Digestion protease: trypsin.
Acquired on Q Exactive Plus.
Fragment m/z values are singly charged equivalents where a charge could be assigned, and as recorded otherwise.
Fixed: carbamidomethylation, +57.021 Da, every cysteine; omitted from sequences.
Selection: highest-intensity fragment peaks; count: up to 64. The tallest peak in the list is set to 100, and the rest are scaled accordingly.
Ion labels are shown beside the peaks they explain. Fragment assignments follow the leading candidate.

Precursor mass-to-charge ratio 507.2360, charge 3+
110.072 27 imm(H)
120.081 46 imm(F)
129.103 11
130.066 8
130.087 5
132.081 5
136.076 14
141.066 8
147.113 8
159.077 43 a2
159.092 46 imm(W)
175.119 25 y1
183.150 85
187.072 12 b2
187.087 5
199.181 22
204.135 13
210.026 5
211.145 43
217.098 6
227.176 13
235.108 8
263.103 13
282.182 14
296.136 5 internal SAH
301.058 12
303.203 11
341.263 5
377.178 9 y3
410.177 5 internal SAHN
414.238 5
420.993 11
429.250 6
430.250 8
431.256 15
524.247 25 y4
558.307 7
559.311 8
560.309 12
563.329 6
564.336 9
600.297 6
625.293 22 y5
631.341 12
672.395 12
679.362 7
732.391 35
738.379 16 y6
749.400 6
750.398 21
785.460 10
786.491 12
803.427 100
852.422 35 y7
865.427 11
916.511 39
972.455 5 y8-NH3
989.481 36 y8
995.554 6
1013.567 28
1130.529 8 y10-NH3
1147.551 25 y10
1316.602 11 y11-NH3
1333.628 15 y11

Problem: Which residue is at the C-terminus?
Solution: Arginine [R].

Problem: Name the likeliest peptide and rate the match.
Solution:
- DAWSAHNLTFSDR (confidence 0.99)